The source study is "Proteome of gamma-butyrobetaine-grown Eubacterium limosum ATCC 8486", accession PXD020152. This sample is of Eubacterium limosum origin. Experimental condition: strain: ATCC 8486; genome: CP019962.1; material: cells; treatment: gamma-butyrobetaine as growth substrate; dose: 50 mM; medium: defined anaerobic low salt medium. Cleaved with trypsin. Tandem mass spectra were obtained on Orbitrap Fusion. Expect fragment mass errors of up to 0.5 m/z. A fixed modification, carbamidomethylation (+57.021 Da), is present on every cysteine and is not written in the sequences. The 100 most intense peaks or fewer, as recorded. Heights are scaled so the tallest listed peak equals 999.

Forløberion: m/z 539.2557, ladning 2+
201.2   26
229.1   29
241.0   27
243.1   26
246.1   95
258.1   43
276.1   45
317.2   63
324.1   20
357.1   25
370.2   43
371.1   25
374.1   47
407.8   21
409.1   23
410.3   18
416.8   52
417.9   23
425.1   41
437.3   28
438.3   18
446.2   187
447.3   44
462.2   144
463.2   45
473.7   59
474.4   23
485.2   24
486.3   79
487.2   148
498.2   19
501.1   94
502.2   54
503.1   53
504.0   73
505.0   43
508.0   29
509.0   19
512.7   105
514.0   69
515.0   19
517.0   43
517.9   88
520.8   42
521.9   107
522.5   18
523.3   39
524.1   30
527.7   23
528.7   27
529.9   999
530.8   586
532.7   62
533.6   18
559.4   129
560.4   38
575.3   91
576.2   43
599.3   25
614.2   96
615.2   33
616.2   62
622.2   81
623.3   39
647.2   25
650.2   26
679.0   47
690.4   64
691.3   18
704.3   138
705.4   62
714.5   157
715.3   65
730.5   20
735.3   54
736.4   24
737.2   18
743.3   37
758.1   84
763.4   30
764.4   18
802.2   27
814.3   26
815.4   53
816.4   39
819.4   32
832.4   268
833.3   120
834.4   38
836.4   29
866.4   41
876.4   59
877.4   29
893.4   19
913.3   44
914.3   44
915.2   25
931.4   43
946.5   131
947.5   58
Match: MNQELWEK
Conf.: 0.99
Error: +0.7 ppm | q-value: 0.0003 | Order not fixed by the main ion series: none
Peaks accounted for:
ion	m/z
b2-NH3	229.1
b2	246.1
y2-H2O	258.1
y2	276.1
b3-NH3	357.1
b3	374.1
y3	462.2
y3 M+1	463.2
b4-H2O	485.2
precursor-H2O++	529.9
y4	575.3
y4 M+1	576.2
b5-NH3	599.3
b5	616.2
y5	704.3
y5 M+1	705.4
y6-H2O	814.3
y6-NH3	815.4
y6	832.4
y6 M+1	833.3
b7-H2O	913.3
b7	931.4
y7	946.5
y7 M+1	947.5